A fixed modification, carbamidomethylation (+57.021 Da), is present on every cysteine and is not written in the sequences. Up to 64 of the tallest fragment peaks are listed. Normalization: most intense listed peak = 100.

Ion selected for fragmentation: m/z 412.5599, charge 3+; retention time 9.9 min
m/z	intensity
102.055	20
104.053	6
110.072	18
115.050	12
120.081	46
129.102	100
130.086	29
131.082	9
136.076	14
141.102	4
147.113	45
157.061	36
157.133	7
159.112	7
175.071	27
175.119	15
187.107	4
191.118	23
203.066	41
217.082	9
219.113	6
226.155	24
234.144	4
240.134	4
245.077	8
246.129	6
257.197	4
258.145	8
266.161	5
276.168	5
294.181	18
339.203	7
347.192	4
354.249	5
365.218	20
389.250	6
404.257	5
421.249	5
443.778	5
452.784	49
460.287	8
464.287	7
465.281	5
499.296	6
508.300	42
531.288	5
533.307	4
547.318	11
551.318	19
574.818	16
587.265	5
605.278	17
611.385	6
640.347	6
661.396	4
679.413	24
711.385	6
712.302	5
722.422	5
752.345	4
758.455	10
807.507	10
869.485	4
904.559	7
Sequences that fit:
1. SDEPKKSVAFK: secure
Modifications: none | Molecular formula: C55H90N14O18 | Monoisotopic mass: 1234.6558 Da | Bond coverage: 10 of 10 | From protein: Histone H1.0 (H1-0, P07305) | Protein positions: 98-108 | Organism: Homo sapiens | Order taken from the database: none
Annotated peaks:
102.055	imm E
120.081	imm F
129.102	y1-H2O
130.086	y1-NH3
147.113	y1
159.112	int SV-CO
175.071	a2
187.107	int SV
191.118	int AF-CO
203.066	b2
217.082	int DE-CO
219.113	int AF
226.155	int PK
240.134	int SVA-H2O
245.077	int DE
257.197	int KK
258.145	int SVA
276.168	y2-H2O
294.181	y2
354.249	int PKK
365.218	y3
404.257	y7 2+
443.778	y8-H2O 2+
452.784	y8 2+
464.287	y4
508.300	y9-H2O 2+
533.307	y5-H2O
551.318	y5
574.818	y10 2+
611.385	int PKKSVA
661.396	y6-H2O
679.413	y6
807.507	y7
904.559	y8

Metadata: The sample was obtained from Homo sapiens. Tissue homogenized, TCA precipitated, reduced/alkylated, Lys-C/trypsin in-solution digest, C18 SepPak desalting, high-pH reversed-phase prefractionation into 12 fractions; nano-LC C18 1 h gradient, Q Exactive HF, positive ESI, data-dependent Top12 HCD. The digest was prepared with trypsin. Fragmentation method: HCD.